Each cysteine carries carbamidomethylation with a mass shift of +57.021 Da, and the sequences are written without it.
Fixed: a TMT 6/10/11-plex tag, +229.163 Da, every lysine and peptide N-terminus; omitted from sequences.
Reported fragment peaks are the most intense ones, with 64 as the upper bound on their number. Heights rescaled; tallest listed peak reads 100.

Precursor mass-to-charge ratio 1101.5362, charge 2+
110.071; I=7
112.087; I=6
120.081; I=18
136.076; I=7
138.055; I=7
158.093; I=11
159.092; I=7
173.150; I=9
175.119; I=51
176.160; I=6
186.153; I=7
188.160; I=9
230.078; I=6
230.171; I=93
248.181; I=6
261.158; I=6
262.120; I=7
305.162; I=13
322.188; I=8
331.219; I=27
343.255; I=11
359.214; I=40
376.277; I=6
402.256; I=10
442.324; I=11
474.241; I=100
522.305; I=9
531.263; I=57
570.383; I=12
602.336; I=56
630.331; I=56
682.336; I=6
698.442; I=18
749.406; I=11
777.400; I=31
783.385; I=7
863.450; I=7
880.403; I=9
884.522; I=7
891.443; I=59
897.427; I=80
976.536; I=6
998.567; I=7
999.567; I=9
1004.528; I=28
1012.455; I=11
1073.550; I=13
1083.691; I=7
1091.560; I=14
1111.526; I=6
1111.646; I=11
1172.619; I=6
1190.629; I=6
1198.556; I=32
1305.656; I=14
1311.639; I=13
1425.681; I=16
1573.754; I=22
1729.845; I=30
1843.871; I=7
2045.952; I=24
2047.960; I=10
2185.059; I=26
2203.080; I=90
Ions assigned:
* 175.119 = y1 +R
* 322.188 = y2 +F
* 522.305 = y4 +SL
* 682.336 = y5 +C
* 783.385 = y6 +T
* 897.427 = y7 +N
* 1012.455 = y8 +D
* 1111.526 = y9 +V
* 1198.556 = y10 +S
* 1311.639 = y11 +I
* 1425.681 = y12 +N
* 1843.871 = y16
* 359.214 = b1 +E
* 474.241 = b2 +D
* 531.263 = b3 +G
* 630.331 = b4 +V
* 777.400 = b5 +F
* 891.443 = b6 +N
* 1004.528 = b7 +I
* 1091.560 = b8 +S
* 1190.629 = b9 +V
* 1305.656 = b10 +D
* 158.093 = y1-NH3
* 305.162 = y2-NH3
* 880.403 = y7-NH3
* 1073.550 = b8-H2O
* 1172.619 = b9-H2O
* 331.219 = a1
* 602.336 = a4
* 749.406 = a5
* 863.450 = a6
* 976.536 = a7
* 230.078 = int DN
* 261.158 = int LF
* 262.120 = int FN
* 112.087 = Imm-R-NH3
* 120.081 = Imm-F
* 230.171 = intact tag
Proposed peptide: EDGVFNISVDNTCSLFR (prob. 99%)
Chemical formula: C92[13C]4H149N24[15N]O32S
Error: -2.1 ppm
Share of listed intensity explained: 72%
Species: Homo sapiens
Observed mass: 2201.058 Da

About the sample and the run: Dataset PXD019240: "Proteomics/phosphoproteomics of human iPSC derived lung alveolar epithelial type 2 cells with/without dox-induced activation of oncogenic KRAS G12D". Taxon: Homo sapiens. Sample details: strain: iPSC line with NKX2-1 GFP and SFTPC tdTomato reporters; material: iPSC-derived alveolar epithelial type 2 cells; genotype: doxycycline-inducible KRAS G12D in AAVS1; extract: whole proteome; tmt mix: doxycycline vs vehicle. Digestion protease: trypsin. The mass spectrometer was Q Exactive HF-X. These are deconvoluted peaks, so an ion of higher charge, the precursor included, can appear at its 1+ m/z.